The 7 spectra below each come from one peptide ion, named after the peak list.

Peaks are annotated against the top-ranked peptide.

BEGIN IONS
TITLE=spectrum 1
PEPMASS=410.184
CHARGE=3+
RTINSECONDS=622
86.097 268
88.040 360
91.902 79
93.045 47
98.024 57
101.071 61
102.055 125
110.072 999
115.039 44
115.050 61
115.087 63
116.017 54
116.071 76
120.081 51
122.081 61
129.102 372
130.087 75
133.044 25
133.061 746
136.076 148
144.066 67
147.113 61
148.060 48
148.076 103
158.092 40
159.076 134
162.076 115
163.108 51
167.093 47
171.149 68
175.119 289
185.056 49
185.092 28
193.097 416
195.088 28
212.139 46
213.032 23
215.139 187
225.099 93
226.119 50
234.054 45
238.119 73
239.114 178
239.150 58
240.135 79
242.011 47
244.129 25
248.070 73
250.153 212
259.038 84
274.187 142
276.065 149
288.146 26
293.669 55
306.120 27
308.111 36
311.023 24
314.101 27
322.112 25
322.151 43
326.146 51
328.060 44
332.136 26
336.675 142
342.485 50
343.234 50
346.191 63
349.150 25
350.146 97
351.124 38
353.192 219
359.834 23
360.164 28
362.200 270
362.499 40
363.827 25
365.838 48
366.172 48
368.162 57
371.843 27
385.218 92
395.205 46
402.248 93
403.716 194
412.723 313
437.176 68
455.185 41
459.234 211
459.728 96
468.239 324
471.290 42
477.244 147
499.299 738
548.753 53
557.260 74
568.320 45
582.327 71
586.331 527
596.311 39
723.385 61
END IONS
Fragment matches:
- 88.040: a(1)
- 101.071: Q immonium
- 102.055: E immonium
- 110.072: H immonium
- 133.044: C(cam) immonium
- 158.092: y(1)-NH3
- 175.119: y(1)
- 185.092: internal SP
- 225.099: internal HS
- 226.119: internal PQ
- 239.114: internal TH
- 248.070: a(2)
- 250.153: y(4)++
- 274.187: y(2)
- 276.065: b(2)
- 293.669: y(5)++
- 322.112: b(5)++
- 322.151: internal HSP
- 326.146: internal THS
- 353.192: y(6)-H2O++
- 362.200: y(6)++
- 371.843: y(9)+++
- 385.218: y(3)-NH3
- 402.248: y(3)
- 403.716: y(7)-H2O++
- 412.723: y(7)++
- 455.185: internal ETHS
- 468.239: y(8)-H2O++
- 477.244: y(8)++
- 499.299: y(4)
- 557.260: y(9)++
- 568.320: y(5)-H2O
- 586.331: y(5)
- 723.385: y(6)
Ranking:
1. DC[+57.0215]ETHSPQVR | 99%
Theoretical neutral mass: 1227.5302 Da
Backbone bonds with an ion: 9 of 9

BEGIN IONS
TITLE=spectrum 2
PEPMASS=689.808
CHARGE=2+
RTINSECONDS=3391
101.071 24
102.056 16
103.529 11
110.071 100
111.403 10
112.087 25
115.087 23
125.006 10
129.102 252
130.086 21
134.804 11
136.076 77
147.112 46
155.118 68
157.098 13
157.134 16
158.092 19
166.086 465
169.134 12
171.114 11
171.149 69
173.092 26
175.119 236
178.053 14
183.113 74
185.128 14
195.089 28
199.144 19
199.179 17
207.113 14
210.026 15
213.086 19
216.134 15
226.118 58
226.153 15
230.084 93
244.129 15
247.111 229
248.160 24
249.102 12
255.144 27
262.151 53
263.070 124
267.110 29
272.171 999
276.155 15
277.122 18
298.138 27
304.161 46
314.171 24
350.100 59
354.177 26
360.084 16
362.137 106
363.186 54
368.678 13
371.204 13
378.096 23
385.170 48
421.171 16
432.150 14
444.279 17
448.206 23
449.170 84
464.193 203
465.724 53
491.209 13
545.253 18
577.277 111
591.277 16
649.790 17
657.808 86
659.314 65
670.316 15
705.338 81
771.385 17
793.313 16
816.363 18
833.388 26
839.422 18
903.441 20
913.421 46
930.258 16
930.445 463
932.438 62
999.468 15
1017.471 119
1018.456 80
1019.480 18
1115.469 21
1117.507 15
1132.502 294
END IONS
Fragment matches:
- 101.071: Q immonium
- 102.056: E immonium
- 112.087: R-NH3 immonium
- 158.092: y(1)-NH3
- 175.119: y(1)
- 183.113: b(2)-CH4SO
- 247.111: b(2)
- 298.138: b(3)-CH4SO
- 304.161: y(2)
- 350.100: internal M[+15.9949]DS
- 354.177: internal PQQ
- 362.137: b(3)
- 385.170: b(4)-CH4SO
- 421.171: a(4)
- 449.170: b(4)
- 464.193: y(3)
- 465.724: y(7)++
- 577.277: y(4)
- 657.808: precursor-CH4SO++
- 705.338: y(5)
- 816.363: y(6)-NH3
- 833.388: y(6)
- 913.421: y(7)-NH3
- 930.445: y(7)
- 999.468: y(8)-H2O
- 1017.471: y(8)
- 1115.469: y(9)-NH3
- 1132.502: y(9)
Ranking:
1. VM[+15.9949]DSPQQIC[+57.0215]ER | 99%
Theoretical neutral mass: 1377.6017 Da
Backbone bonds with an ion: 9 of 10

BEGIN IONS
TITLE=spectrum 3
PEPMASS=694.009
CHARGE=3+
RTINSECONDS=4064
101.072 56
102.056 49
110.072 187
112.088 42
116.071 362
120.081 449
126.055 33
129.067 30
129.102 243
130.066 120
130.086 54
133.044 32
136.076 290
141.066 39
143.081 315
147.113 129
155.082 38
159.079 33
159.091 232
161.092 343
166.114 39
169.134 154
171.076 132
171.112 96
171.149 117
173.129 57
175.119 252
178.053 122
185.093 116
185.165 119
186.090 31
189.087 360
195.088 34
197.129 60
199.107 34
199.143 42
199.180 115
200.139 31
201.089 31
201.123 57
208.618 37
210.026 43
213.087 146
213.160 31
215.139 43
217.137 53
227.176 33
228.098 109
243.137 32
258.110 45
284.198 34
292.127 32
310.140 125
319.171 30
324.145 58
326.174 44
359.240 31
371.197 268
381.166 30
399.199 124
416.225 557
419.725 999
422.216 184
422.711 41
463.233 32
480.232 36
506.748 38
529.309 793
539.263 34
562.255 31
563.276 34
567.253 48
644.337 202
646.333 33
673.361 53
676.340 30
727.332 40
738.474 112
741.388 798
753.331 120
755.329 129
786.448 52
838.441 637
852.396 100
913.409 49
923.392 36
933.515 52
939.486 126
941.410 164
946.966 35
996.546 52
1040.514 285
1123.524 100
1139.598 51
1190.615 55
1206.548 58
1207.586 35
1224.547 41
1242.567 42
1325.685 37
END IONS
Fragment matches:
- 110.072: H immonium
- 112.088: R-NH3 immonium
- 155.082: internal PG
- 159.091: W immonium
- 161.092: a(2)
- 171.076: b(2)-H2O
- 171.112: internal LG
- 173.129: internal VT-CO
- 175.119: y(1)
- 185.093: internal PD-CO
- 189.087: b(2)
- 195.088: internal GH
- 199.107: internal TP
- 201.123: internal VT
- 208.618: y(4)++
- 213.087: internal PD
- 228.098: b(3)-H2O
- 310.140: internal PPD
- 319.171: y(3)
- 324.145: internal HW
- 371.197: y(7)++
- 381.166: internal GHW
- 399.199: y(4)-NH3
- 416.225: y(4)
- 419.725: y(8)++
- 480.232: internal GHWV
- 529.309: y(5)
- 562.255: b(11)-H2O++
- 644.337: y(6)
- 727.332: a(8)
- 741.388: y(7)
- 755.329: b(8)
- 838.441: y(8)
- 913.409: a(9)
- 923.392: b(9)-H2O
- 939.486: y(9)
- 941.410: b(9)
- 1040.514: precursor++
- 1123.524: b(11)-H2O
- 1139.598: y(11)
- 1242.567: b(12)
- 1325.685: y(12)
Ranking:
1. STGSDLGHWVTTPPDIPGSR | 99%
Theoretical neutral mass: 2079.0021 Da
Backbone bonds with an ion: 11 of 19

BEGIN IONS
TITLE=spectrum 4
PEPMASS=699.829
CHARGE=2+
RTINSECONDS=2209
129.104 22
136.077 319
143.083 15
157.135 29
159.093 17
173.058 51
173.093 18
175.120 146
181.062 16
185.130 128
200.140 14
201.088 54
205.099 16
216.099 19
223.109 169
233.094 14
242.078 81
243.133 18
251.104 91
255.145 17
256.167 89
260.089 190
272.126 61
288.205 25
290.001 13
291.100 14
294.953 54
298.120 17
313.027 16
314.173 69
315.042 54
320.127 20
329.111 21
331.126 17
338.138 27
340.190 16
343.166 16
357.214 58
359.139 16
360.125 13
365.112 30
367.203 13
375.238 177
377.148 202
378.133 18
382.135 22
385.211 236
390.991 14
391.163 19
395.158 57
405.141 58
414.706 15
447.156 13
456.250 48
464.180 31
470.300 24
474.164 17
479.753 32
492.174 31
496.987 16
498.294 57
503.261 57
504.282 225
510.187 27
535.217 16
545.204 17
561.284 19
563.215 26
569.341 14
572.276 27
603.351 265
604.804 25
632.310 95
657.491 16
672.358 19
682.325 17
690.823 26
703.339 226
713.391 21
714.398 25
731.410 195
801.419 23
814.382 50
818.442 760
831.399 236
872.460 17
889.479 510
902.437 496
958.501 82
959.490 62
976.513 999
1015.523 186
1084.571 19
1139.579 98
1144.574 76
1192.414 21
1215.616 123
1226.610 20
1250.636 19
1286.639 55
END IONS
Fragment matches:
- 136.077: Y immonium
- 173.058: b(2)
- 175.120: y(1)
- 216.099: internal SQ
- 223.109: internal SY-CO
- 233.094: internal SY-H2O
- 242.078: b(3)-H2O
- 251.104: internal SY
- 260.089: b(3)
- 288.205: y(2)
- 320.127: internal SYS-H2O
- 338.138: internal SYS
- 375.238: y(3)
- 405.141: b(4)-H2O
- 479.753: y(9)-H2O++
- 492.174: b(5)-H2O
- 504.282: y(4)
- 510.187: b(5)
- 561.284: y(10)-H2O++
- 563.215: b(6)-H2O
- 603.351: y(5)
- 604.804: y(11)-H2O++
- 690.823: precursor-H2O++
- 731.410: y(6)
- 801.419: y(7)-NH3
- 818.442: y(7)
- 872.460: y(8)-NH3
- 889.479: y(8)
- 958.501: y(9)-H2O
- 959.490: y(9)-NH3
- 976.513: y(9)
- 1139.579: y(10)
- 1226.610: y(11)
Ranking:
1. GDSYSASQVESLR | 99%
Theoretical neutral mass: 1397.6423 Da
Backbone bonds with an ion: 11 of 12

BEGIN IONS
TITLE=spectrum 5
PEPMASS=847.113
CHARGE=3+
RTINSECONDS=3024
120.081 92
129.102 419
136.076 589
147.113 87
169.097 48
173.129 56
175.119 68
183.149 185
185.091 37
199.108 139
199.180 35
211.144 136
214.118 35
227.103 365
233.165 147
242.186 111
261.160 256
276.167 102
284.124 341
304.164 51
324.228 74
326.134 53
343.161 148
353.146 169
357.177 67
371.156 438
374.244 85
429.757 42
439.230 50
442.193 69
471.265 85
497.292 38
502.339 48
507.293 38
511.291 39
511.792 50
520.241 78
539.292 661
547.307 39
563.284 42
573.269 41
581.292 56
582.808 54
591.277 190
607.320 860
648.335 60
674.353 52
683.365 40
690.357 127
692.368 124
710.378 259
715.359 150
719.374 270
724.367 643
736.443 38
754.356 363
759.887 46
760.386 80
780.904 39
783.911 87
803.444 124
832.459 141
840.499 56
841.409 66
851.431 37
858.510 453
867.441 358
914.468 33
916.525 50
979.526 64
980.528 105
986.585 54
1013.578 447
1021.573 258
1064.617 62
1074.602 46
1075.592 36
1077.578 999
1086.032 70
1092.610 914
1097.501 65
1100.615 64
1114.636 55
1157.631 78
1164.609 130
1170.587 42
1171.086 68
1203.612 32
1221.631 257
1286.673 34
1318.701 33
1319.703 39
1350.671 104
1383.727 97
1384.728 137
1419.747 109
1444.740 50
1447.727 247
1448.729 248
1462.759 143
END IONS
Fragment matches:
- 120.081: F immonium
- 136.076: Y immonium
- 169.097: internal AP
- 175.119: y(1)
- 183.149: internal PI-CO
- 185.091: internal PS
- 199.108: internal PE-CO
- 211.144: internal PI
- 227.103: internal PE
- 233.165: a(2)
- 242.186: internal LK
- 261.160: b(2)
- 276.167: y(2)
- 284.124: internal PEG
- 304.164: y(5)++
- 324.228: internal PIL
- 357.177: internal PSTA
- 371.156: internal PEGS
- 374.244: b(3)
- 429.757: b(8)++
- 439.230: y(3)
- 471.265: internal PILM[+15.9949]
- 502.339: b(4)
- 507.293: y(9)-CH4SO++
- 511.291: b(9)++
- 520.241: internal PSTAY
- 539.292: y(9)++
- 581.292: internal PEGSPI
- 582.808: y(10)++
- 591.277: internal PSTAYA
- 607.320: y(5)
- 690.357: y(6)-CH4SO
- 692.368: y(13)-CH4SO++
- 715.359: y(13)-H2O++
- 724.367: y(13)++
- 754.356: y(6)
- 759.887: y(14)++
- 760.386: y(14)++ 13C
- 803.444: y(7)-CH4SO
- 840.499: b(8)-H2O
- 841.409: y(15)++
- 858.510: b(8)
- 867.441: y(7)
- 916.525: y(8)-CH4SO
- 980.528: y(8)
- 1013.578: y(9)-CH4SO
- 1021.573: b(9)
- 1064.617: a(10)
- 1074.602: b(10)-H2O
- 1075.592: b(10)-NH3
- 1077.578: y(9)
- 1092.610: b(10)
- 1100.615: y(10)-CH4SO
- 1157.631: y(11)-CH4SO
- 1164.609: y(10)
- 1203.612: y(11)-H2O
- 1221.631: y(11)
- 1286.673: y(12)-CH4SO
- 1318.701: b(12)
- 1319.703: b(12) 13C
- 1350.671: y(12)
- 1383.727: y(13)-CH4SO
- 1384.728: y(13)-CH4SO 13C
- 1444.740: b(14)-H2O
- 1447.727: y(13)
- 1448.729: y(13) 13C
- 1462.759: b(14)
Ranking:
1. LFLKPSTAYAPEGSPILM[+15.9949]PAYTR | 99%
Theoretical neutral mass: 2538.3192 Da
Backbone bonds with an ion: 17 of 22

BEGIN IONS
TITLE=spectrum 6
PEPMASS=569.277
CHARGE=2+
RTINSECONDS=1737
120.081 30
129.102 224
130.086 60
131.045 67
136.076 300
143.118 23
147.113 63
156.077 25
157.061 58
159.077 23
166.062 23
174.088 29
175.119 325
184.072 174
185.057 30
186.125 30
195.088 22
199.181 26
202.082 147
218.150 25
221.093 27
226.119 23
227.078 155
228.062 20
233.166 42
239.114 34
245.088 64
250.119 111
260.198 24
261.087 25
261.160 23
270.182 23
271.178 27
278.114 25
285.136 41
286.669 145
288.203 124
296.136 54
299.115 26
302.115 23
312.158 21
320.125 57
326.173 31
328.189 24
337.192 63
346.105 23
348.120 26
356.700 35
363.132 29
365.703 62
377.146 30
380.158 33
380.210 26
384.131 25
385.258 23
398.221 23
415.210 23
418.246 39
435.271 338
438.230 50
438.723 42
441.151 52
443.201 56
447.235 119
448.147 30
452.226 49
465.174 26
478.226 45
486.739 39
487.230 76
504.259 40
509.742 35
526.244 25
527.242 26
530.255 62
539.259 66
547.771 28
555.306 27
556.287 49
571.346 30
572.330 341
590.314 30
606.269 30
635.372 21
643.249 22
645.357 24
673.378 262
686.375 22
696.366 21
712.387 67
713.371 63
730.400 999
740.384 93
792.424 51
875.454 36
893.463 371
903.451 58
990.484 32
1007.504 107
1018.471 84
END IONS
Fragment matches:
- 120.081: F immonium
- 131.045: b(1)
- 136.076: Y immonium
- 159.077: internal GT
- 175.119: y(1)
- 221.093: internal YG
- 227.078: b(2)-H2O
- 228.062: b(2)-NH3
- 233.166: internal FI-CO
- 239.114: internal TH
- 245.088: b(2)
- 250.119: internal NY-CO
- 261.160: internal FI
- 271.178: y(2)-NH3
- 278.114: internal NY
- 285.136: internal HF
- 286.669: y(4)++
- 288.203: y(2)
- 296.136: internal GTH
- 328.189: y(5)-H2O++
- 337.192: y(5)++
- 356.700: y(6)-H2O++
- 365.703: y(6)++
- 380.158: a(3)
- 398.221: internal HFI
- 418.246: y(3)-NH3
- 435.271: y(3)
- 438.230: y(7)-H2O++
- 438.723: y(7)-NH3++
- 443.201: internal GTHF
- 447.235: y(7)++
- 448.147: b(4)-NH3
- 465.174: b(4)
- 504.259: y(8)++
- 555.306: y(4)-NH3
- 572.330: y(4)
- 673.378: y(5)
- 712.387: y(6)-H2O
- 713.371: y(6)-NH3
- 730.400: y(6)
- 875.454: y(7)-H2O
- 893.463: y(7)
- 990.484: y(8)-NH3
- 1007.504: y(8)
Ranking:
1. [+43.0058]-SNYGTHFIR | 99%
Theoretical neutral mass: 1136.5363 Da
Backbone bonds with an ion: 8 of 8

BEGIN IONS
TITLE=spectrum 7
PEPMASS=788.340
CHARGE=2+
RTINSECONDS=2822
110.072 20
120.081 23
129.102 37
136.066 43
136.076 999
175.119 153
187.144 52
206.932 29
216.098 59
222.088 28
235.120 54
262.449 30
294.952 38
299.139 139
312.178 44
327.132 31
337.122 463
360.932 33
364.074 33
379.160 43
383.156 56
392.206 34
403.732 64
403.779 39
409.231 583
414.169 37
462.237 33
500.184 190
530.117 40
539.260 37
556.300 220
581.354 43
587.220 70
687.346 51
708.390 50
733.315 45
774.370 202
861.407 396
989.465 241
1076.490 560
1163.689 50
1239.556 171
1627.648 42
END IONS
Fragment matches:
- 110.072: H immonium
- 120.081: F immonium
- 136.076: Y immonium
- 175.119: y(1)
- 216.098: internal SQ
- 235.120: internal PH
- 299.139: internal YY-CO
- 312.178: y(2)
- 327.132: internal YY
- 337.122: b(2)
- 379.160: internal YSQ
- 392.206: y(3)-NH3
- 409.231: y(3)
- 414.169: internal YYS
- 500.184: b(3)
- 556.300: y(4)
- 587.220: b(4)
- 687.346: y(5)
- 774.370: y(6)
- 861.407: y(7)
- 989.465: y(8)
- 1076.490: y(9)
- 1239.556: y(10)
Ranking:
1. [+42.0106]-MYYSQSSMFPHR | 99%
Theoretical neutral mass: 1574.6646 Da
Backbone bonds with an ion: 10 of 11

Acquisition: The biological source of the sample is Homo sapiens. The technique used to fragment the peptides was HCD.